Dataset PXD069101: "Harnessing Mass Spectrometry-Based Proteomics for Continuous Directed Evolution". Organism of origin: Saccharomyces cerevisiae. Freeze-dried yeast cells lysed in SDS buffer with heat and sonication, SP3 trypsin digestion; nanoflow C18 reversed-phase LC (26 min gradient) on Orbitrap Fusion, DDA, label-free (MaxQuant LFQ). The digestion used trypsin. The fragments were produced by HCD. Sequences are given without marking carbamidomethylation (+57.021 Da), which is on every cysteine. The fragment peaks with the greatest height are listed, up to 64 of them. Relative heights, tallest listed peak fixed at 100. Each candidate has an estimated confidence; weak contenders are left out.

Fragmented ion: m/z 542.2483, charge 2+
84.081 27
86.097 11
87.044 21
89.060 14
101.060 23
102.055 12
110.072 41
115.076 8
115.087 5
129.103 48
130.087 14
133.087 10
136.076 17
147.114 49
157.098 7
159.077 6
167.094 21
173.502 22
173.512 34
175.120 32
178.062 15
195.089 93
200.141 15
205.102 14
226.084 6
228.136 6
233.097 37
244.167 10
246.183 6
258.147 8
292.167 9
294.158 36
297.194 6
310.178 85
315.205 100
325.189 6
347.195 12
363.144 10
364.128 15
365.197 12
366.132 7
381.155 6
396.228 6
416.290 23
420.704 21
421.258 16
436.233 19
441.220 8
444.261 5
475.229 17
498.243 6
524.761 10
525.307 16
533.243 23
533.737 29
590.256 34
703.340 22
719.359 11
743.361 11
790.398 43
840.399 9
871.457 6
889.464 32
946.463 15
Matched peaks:
| m/z | ion |
|---|---|
| 86.10 | imm L/I |
| 110.07 | imm H |
| 175.12 | y_1 |
| 226.08 | b_2-H2O |
| 363.14 | b_3-H2O |
| 364.13 | b_3-NH3 |
| 381.16 | b_3 |
| 420.70 | y_7^2 |
| 475.23 | y_4 |
| 533.24 | precursor-H2O^2 |
| 533.74 | precursor-NH3^2 |
| 590.26 | y_5 |
| 703.34 | y_6 |
| 840.40 | y_7 |
Best match: QDHIDNADR
Confidence: 99%
Modified residues: none | Precursor error: +7.3 ppm | Matched intensity: 21% | Backbone bonds with an ion: 5 of 8 | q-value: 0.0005 | Protein match: Aspartokinase (HOM3, P10869) | Species: Saccharomyces cerevisiae | Order taken from the database: Q1-D2, N6-D8